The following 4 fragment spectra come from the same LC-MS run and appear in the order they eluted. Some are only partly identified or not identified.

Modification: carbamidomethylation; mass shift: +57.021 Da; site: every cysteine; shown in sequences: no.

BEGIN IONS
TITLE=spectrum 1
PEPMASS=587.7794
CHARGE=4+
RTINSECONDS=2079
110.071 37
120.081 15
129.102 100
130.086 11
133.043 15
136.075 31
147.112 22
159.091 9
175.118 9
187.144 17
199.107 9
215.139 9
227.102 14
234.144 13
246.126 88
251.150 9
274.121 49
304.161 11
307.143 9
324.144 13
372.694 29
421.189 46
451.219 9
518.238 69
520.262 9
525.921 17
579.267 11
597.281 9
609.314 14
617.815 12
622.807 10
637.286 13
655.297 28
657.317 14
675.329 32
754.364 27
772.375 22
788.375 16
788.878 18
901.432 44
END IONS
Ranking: {"LTWHAYPEDAENKEKETAKS isolated at M+1": "75%", "LTWHAYPEDAEN[Deamidated]KEKETAKS": "15%"}
Ion assignments (best match): 110.071 -> immonium H; 136.075 -> immonium Y; 159.091 -> immonium W; 187.144 -> a2; 215.139 -> b2; 234.144 -> y2; 520.262 -> b4-H2O; 525.921 -> y14³⁺; 609.314 -> b5; 617.815 -> y11²⁺; 675.329 -> y12²⁺; 754.364 -> b6-H2O; 772.375 -> b6; 788.375 -> y14²⁺; 788.878 -> y14²⁺ 13C

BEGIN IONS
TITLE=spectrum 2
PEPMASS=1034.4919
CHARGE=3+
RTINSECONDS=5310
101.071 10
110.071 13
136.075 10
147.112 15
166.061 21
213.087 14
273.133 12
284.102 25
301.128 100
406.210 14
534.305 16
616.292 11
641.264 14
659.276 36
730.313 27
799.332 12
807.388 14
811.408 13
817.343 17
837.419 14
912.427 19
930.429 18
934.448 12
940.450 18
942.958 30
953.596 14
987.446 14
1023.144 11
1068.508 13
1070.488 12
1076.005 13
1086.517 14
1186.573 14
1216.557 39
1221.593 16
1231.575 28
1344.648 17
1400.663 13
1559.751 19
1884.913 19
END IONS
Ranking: {"YHGDSVASLGTQPDLGSALYQENYKQMK isolated at M+1": "90%"}
Formula: C135H206N36O46S
Calculated mass: 3099.4608 Da
Explained intensity: 82%
Bonds covered: 16 of 27
Order not fixed by the main ion series: Y1-H2, G3-V6, T11-Q12, P13-L15, G16-A18, N23-Y24, Q26-M27
Ion assignments: 101.071 -> immonium Q; 110.071 -> immonium H; 136.075 -> immonium Y; 147.112 -> y1; 213.087 -> int PD; 273.133 -> a2; 301.128 -> b2; 406.210 -> y3; 534.305 -> y4; 616.292 -> y9²⁺; 641.264 -> b6-H2O; 659.276 -> b6; 730.313 -> b7; 799.332 -> b8-H2O; 811.408 -> y6; 817.343 -> b8; 912.427 -> b9-H2O; 930.429 -> b9; 934.448 -> y16-NH3²⁺; 940.450 -> y7; 942.958 -> y16²⁺; 987.446 -> b10; 1068.508 -> y8; 1070.488 -> b11-H2O; 1216.557 -> b12; 1221.593 -> y22²⁺; 1231.575 -> y9; 1344.648 -> y10; 1400.663 -> y26²⁺; 1559.751 -> y13; 1884.913 -> y16

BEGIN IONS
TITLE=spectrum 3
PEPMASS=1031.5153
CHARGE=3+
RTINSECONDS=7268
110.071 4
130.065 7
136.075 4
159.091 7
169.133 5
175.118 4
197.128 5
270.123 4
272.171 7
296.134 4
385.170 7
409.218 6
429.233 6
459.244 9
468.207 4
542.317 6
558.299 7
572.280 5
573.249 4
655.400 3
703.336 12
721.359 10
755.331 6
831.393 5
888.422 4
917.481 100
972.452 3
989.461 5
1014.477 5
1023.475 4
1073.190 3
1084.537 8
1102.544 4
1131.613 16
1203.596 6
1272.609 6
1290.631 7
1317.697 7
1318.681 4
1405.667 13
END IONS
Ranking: {"SAHLYSATGTITSPTGETWTIPVYSAQPR": "99%"}
Formula: C138H210N36O45
Calculated mass: 3091.5251 Da
Explained intensity: 76%
Bonds covered: 16 of 28
Order not fixed by the main ion series: S1-H3, S6-T8, P14-T18, T20-I21, P22-V23, S25-Q27
Ion assignments: 110.071 -> immonium H; 136.075 -> immonium Y; 159.091 -> immonium W; 169.133 -> int PV-CO; 175.118 -> y1; 197.128 -> int PV; 272.171 -> y2; 296.134 -> b3; 385.170 -> int PTGE; 409.218 -> b4; 459.244 -> y8²⁺; 558.299 -> y5; 572.280 -> b5; 721.359 -> y6; 831.393 -> b8; 888.422 -> b9; 917.481 -> y8; 972.452 -> b19-H2O²⁺; 989.461 -> b10; 1084.537 -> b11-H2O; 1102.544 -> b11; 1131.613 -> y10; 1203.596 -> b12; 1272.609 -> b13-H2O; 1290.631 -> b13; 1317.697 -> y11

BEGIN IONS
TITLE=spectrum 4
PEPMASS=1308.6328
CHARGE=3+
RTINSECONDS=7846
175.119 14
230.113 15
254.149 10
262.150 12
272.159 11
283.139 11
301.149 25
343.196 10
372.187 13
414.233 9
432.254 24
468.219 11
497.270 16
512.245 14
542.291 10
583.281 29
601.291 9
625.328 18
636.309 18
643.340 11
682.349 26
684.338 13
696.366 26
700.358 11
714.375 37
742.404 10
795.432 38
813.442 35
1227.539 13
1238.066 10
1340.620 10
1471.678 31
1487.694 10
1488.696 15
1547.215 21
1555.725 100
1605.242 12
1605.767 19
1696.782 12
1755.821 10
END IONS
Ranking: {"LSAAATQAVPAPNQQPEVFCNQIFINNEWHDAVSR isolated at M+1": "90%"}
Formula: C172H260N50O54S
Calculated mass: 3921.8857 Da
Explained intensity: 80%
Bonds covered: 15 of 34
Order not fixed by the main ion series: L1-A3, T6-Q7, P10-A11, P12-Q15, P16-I23, N26-W29, H30-D31, A32-V33
Ion assignments: 175.119 -> y1; 230.113 -> int TQ; 254.149 -> b3-H2O; 262.150 -> y2; 272.159 -> b3; 283.139 -> int APN; 301.149 -> int ATQ; 343.196 -> b4; 372.187 -> int AATQ; 414.233 -> b5; 432.254 -> y4; 468.219 -> int PNQQ; 497.270 -> b6-H2O; 625.328 -> b7-H2O; 636.309 -> int PAPNQQ; 643.340 -> b7; 684.338 -> y6; 696.366 -> b8-H2O; 714.375 -> b8; 795.432 -> b9-H2O; 813.442 -> b9; 1227.539 -> y10; 1238.066 -> y20²⁺; 1340.620 -> y11; 1471.678 -> y24²⁺; 1487.694 -> y12; 1488.696 -> y12 13C; 1547.215 -> y26-NH3²⁺; 1555.725 -> y26²⁺; 1605.242 -> y27²⁺

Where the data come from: The sample comes from Homo sapiens. Conditions of this sample: method: strong cation exchange fractionation; extract: strong cation exchange peptide fraction; fraction: SCX fraction X. The spectra were recorded with HCD fragmentation.